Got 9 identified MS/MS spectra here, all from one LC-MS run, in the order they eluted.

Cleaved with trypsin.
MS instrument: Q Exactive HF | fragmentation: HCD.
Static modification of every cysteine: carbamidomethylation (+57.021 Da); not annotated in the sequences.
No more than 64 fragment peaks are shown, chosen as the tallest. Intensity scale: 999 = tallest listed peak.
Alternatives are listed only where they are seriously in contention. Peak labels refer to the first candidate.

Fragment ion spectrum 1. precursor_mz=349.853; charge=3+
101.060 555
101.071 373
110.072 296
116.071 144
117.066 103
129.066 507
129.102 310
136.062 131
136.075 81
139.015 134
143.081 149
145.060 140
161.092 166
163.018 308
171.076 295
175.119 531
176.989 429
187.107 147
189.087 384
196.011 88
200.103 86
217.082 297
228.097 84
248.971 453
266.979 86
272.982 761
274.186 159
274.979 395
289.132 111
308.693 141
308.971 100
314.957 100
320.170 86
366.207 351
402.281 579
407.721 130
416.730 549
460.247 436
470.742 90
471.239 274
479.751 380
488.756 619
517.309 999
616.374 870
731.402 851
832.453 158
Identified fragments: a2 101.07, internal-GS-CO 117.07, b2 129.07, internal-GS 145.06, internal-ST-CO 161.09, internal-ST-H2O 171.08, y1 175.12, internal-ST 189.09, internal-TD 217.08, y2 274.19, y5++ 308.69, y6++ 366.21, y3 402.28, y7-H2O++ 407.72, y7++ 416.73, y8++ 460.25, y9-H2O++ 479.75, y9++ 488.76, y4 517.31, y5 616.37, y6 731.40, y7 832.45
What it could be: {"AGSTDVDKVR": "very strong"}
Molecular formula: C42H74N14O17; Cleavages seen: 9 of 9

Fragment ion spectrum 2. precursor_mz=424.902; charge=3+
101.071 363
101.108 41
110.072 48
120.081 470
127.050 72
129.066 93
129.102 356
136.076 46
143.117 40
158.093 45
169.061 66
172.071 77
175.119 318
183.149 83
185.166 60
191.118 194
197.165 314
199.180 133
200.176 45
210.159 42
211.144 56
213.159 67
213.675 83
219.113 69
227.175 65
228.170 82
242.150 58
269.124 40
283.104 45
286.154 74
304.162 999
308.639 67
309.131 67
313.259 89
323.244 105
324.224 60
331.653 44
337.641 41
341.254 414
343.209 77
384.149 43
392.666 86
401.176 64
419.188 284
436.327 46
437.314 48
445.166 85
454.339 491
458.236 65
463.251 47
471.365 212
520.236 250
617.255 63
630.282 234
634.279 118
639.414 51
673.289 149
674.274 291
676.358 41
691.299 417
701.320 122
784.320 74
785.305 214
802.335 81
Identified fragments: immonium Q 101.07, a1 101.11, y1-NH3 158.09, internal-GN 172.07, y1 175.12, internal-VL-CO 185.17, internal-LI-CO 199.18, a2 200.18, b2-H2O 210.16, b2-NH3 211.14, internal-VL 213.16, internal-LI 227.18, b2 228.17, internal-IQ 242.15, y2-H2O 286.15, y2 304.16, y5-H2O++ 308.64, y5-NH3++ 309.13, a3 313.26, b3-H2O 323.24, b3-NH3 324.22, y6-NH3++ 337.64, b3 341.25, y3-H2O 401.18, y3 419.19, b4-H2O 436.33, b4-NH3 437.31, b4 454.34, y4 520.24, y5-NH3 617.26, y5 634.28, b6 639.41, y6-H2O 673.29, y6-NH3 674.27, y6 691.30, y7-NH3 802.34
What it could be: {"KVLIQGNTDER": "very strong"}
Molecular formula: C53H93N17O19; Cleavages seen: 9 of 10

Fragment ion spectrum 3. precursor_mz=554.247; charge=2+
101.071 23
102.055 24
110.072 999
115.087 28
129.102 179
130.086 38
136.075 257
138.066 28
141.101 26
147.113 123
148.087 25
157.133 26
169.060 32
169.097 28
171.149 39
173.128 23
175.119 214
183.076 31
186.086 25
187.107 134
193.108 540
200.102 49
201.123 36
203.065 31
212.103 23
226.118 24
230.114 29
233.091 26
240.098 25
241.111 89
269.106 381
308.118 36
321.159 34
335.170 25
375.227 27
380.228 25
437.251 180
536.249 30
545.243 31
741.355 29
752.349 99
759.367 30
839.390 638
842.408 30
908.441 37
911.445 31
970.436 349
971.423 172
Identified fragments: immonium E 102.06, immonium H 110.07, immonium Y 136.08, y1 175.12, a2 241.11, b2 269.11, y2-NH3 321.16, y3 437.25, parent-H2O++ 545.24, y6 752.35, y7 839.39, y8 970.44
What it could be: {"HMSAEDVYR": "very strong"}
Molecular formula: C46H70N14O16S; Cleavages seen: 5 of 8

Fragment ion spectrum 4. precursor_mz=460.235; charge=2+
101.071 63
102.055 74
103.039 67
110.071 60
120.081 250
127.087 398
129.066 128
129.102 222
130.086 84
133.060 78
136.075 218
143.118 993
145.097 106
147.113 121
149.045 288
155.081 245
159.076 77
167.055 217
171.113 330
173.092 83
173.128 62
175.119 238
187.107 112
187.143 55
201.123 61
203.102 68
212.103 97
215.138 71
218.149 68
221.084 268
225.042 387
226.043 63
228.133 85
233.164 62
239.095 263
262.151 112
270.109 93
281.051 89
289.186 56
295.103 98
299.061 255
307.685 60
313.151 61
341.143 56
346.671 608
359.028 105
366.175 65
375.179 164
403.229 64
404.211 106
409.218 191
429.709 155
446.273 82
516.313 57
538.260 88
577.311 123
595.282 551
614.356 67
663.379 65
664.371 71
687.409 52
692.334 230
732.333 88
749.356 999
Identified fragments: immonium E 102.06, immonium F 120.08, internal-GP-CO 127.09, a2 143.12, internal-GP 155.08, b2 171.11, y1 175.12, internal-GPG 212.10, b3 228.13, y2 262.15, internal-GPGE 341.14, y6++ 346.67, y7-H2O++ 366.18, y7++ 375.18, y3 409.22, y4 538.26, y5 595.28, y6 692.33, y7-NH3 732.33, y7 749.36
What it could be: {"AVGPGEFSR": "very strong"}
Molecular formula: C40H62N12O13; Cleavages seen: 7 of 8

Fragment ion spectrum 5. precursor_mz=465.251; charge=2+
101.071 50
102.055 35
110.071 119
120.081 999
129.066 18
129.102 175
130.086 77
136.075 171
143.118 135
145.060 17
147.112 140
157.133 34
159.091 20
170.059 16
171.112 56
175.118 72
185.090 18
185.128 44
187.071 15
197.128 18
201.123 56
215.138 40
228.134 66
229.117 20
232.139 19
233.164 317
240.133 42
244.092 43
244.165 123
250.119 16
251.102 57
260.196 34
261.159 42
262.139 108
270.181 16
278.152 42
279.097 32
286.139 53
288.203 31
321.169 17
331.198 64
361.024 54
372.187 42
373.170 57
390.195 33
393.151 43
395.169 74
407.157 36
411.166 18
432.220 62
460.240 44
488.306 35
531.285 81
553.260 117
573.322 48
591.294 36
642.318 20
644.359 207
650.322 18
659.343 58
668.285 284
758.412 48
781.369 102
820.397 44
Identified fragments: immonium E 102.06, y1-H2O 129.10, y1-NH3 130.09, a2 145.06, y1 147.11, y2 244.17, b3 286.14, y3 331.20, y4 460.24, y5 573.32, y6 644.36
What it could be: {"DGIAIESPK": "very strong"}
Molecular formula: C40H68N10O15; Cleavages seen: 6 of 8

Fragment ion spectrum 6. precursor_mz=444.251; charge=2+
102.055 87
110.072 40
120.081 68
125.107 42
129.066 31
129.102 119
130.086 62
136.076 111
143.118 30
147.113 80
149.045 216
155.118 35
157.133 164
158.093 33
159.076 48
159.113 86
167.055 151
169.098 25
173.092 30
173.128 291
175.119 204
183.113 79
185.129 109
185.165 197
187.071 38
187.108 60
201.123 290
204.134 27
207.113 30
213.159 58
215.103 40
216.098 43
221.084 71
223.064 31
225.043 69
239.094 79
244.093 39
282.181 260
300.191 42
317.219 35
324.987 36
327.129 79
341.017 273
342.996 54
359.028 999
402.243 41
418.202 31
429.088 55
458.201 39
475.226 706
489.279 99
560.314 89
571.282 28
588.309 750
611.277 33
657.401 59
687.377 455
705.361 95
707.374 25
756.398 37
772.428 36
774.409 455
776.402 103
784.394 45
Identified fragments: immonium E 102.06, y1-NH3 158.09, internal-SV-CO 159.11, internal-SV-H2O 169.10, a2 173.13, y1 175.12, b2-H2O 183.11, internal-VL-CO 185.17, internal-SV 187.11, b2 201.12, internal-VL 213.16, internal-NE-CO 216.10, internal-NE 244.09, b3-H2O 282.18, b3 300.19, y3 418.20, y4-NH3 458.20, y4 475.23, y5-NH3 571.28, y5 588.31, y6 687.38, y7-H2O 756.40, y7 774.41
What it could be: {"LSVLGNER": "very strong"}
Molecular formula: C37H66N12O13; Cleavages seen: 6 of 7

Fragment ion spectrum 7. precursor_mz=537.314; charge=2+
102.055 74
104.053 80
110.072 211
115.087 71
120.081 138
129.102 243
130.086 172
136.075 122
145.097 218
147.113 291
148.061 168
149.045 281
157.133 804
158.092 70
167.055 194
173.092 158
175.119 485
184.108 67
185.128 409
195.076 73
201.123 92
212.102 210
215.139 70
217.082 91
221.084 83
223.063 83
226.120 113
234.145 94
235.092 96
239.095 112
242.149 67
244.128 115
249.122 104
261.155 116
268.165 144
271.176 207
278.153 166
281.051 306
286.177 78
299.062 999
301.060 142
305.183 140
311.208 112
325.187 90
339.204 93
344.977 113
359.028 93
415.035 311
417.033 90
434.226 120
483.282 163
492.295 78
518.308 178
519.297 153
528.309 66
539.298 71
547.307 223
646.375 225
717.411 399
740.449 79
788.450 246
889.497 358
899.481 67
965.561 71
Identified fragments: immonium E 102.06, y1-H2O 129.10, y1-NH3 130.09, y1 147.11, a2 157.13, b2 185.13, internal-TAA-H2O 226.12, y2 234.15, internal-AAV 242.15, internal-TAA 244.13, b3-H2O 268.17, b3 286.18, y3 305.18, b4-H2O 339.20, y4 434.23, parent-H2O++ 528.31, y5 547.31, y6 646.38, y7 717.41, y8 788.45, y9 889.50
What it could be: {"ALTAAVLEASK": "very strong"}
Molecular formula: C47H84N12O16; Cleavages seen: 9 of 10

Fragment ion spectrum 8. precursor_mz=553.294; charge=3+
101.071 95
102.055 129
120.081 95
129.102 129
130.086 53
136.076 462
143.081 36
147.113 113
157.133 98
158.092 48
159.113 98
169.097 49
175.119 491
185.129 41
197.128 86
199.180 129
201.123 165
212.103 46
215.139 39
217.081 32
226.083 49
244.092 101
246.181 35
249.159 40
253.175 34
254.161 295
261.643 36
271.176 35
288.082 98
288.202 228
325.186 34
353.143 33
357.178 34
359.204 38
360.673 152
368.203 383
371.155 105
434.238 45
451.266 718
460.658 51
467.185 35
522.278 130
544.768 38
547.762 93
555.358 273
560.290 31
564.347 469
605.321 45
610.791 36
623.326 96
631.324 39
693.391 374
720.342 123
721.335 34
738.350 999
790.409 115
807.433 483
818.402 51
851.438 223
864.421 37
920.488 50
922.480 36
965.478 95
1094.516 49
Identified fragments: immonium E 102.06, immonium Y 136.08, y1-NH3 158.09, y1 175.12, internal-PN 212.10, internal-TD 217.08, internal-NE-H2O 226.08, internal-NE 244.09, b2 254.16, b5++ 261.64, y2-NH3 271.18, y2 288.20, internal-LNE 357.18, b7-H2O++ 360.67, b3 368.20, internal-PGTD 371.16, y3-NH3 434.24, y3 451.27, b5 522.28, b10++ 547.76, y9-NH3++ 560.29, y4 564.35, b6-H2O 605.32, b6 623.33, y5 693.39, b7-H2O 720.34, b7 738.35, y6-NH3 790.41, y6 807.43, b8 851.44, b9 965.48, b10 1094.52
What it could be: {"RPNPGTDLNELYLR": "very strong"}
Molecular formula: C72H116N22O23; Cleavages seen: 11 of 13

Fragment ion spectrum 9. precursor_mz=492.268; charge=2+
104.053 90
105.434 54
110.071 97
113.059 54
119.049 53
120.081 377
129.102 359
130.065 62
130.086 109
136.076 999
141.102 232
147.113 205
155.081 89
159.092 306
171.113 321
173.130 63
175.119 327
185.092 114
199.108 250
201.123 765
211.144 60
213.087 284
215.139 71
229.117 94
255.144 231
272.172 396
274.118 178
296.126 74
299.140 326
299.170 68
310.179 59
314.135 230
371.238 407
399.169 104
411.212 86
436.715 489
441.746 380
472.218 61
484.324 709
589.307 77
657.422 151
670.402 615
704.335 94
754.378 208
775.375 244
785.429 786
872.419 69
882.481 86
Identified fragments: immonium W 159.09, a2 171.11, y1 175.12, internal-PD-CO 185.09, b2 199.11, internal-PD 213.09, y2-NH3 255.14, y2 272.17, b3-H2O 296.13, b3 314.14, y3 371.24, internal-PDW 399.17, y7++ 441.75, y4 484.32, y5 670.40, y6 785.43, y7 882.48
What it could be: {"TPDWLVPR": "very strong"}
Molecular formula: C46H70N12O12; Cleavages seen: 7 of 7